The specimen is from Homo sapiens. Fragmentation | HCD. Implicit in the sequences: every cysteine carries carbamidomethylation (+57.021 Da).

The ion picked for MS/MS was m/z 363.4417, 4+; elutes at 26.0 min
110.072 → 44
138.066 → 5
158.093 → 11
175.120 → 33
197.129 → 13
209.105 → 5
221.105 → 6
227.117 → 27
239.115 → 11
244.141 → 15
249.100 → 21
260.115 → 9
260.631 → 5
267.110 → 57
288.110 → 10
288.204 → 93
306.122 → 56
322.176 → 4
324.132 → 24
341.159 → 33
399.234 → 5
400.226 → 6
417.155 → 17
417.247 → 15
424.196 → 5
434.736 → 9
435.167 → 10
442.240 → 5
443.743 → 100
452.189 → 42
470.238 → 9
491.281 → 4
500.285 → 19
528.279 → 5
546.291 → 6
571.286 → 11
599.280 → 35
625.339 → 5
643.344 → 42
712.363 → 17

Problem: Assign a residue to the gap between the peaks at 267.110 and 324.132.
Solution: The gap amounts to 57.022; the matching residue is glycine (G) at residue mass 57.021.

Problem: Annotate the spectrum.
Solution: 175.120 (y1+), 288.204 (y2+), 417.247 (y3+), 546.291 (y4+), 643.344 (y5+), 322.176 (y5++), 400.226 (y6++), 443.743 (y7++), 500.285 (y8++), 267.110 (b2+), 324.132 (b3+), 452.189 (b4+), 158.093 (y1-NH3+), 399.234 (y3-H2O+), 528.279 (y4-H2O+), 625.339 (y5-H2O+), 434.736 (y7-H2O++), 491.281 (y8-H2O++), 249.100 (b2-H2O+), 306.122 (b3-H2O+), 435.167 (b4-NH3+), 239.115 (a2+), 424.196 (a4+), 244.141 (internal SR), 470.238 (internal SRPE), 110.072 (immonium H)

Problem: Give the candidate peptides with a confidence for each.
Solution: HEGQLSRPEELR
Estimated confidence: very high

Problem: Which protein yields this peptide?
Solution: TBC1 domain family member 25 (TBC1D25, Q3MII6), residues 210 to 221.

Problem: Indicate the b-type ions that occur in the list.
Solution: b2, b3 and b4.

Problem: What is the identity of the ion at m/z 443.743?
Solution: At m/z 443.743 the ion is y7++, which denotes the last 7 residues (SRPEELR), charge 2+.

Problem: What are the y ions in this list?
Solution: y1, y2, y3, y4, y5, y6, y7 and y8.